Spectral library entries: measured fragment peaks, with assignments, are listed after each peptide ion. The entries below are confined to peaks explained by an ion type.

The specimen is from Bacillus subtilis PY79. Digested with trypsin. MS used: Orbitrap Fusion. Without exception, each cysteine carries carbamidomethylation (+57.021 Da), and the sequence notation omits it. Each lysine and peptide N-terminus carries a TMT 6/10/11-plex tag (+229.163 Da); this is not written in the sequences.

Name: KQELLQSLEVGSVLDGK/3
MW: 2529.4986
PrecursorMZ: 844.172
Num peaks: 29
201.124 54 internal-SL
230.171 647 whole tag
243.134 49 internal-EL
376.277 190 y1+
433.299 757 y2+
548.326 308 y3+
587.432 88 b1+
661.410 357 y4+
715.493 50 b2+
760.478 118 y5+
816.534 211 a3+
847.509 97 y6+
904.533 339 y7+
929.619 335 a4+
957.617 888 b4+
1003.602 131 y8+
1042.706 188 a5+
1070.701 630 b5+
1132.644 80 y9+
1170.764 192 a6+
1198.754 999 b6+
1257.797 214 a7+
1267.788 704 b7-H2O+
1285.792 783 b7+
1370.880 154 a8+
1380.862 217 b8-H2O+
1398.876 293 b8+
1499.924 67 a9+
1527.918 519 b9+
ID confidence: very high

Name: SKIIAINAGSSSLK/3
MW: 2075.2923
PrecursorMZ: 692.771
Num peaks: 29
230.171 271 whole tag
376.277 228 y1+
489.362 115 y2+
576.394 138 y3+
646.467 50 a2+
663.426 143 y4+
674.463 171 b2+
750.458 110 y5+
759.552 262 a3+
787.547 411 b3+
789.471 23 y6-H2O+
807.480 276 y6+
872.636 238 a4+
878.517 170 y7+
900.631 728 b4+
971.667 999 b5+
975.537 37 y8-NH3+
992.560 189 y8+
1056.763 142 a6+
1084.749 308 b6+
1105.644 57 y9+
1170.801 67 a7+
1176.679 52 y10+
1198.795 465 b7+
1269.833 108 b8+
1289.762 25 y11+
1326.855 93 b9+
1396.869 27 b10-NH3+
1413.888 27 b10+
ID confidence: very high

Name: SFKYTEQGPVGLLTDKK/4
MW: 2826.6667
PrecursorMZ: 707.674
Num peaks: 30
120.081 102 Imm-F
230.171 999 whole tag
376.277 323 y1+
733.537 729 y2+
821.529 151 b3+
848.565 123 y3+
949.611 308 y4+
956.604 166 a4+
984.599 203 b4+
1057.653 140 a5+
1062.696 295 y5+
1085.642 223 b5+
1175.777 131 y6+
1186.693 229 a6+
1214.679 578 b6+
1232.802 544 y7+
1314.747 217 a7+
1331.868 114 y8+
1342.743 546 b7+
1399.768 791 b8+
1428.925 335 y9+
1496.820 128 b9+
1567.897 208 a10+
1595.894 224 b10+
1614.005 90 y11+
1652.912 495 b11+
1737.999 91 a12+
1743.053 81 y12+
1765.996 187 b12+
2095.155 74 b15+
ID confidence: very high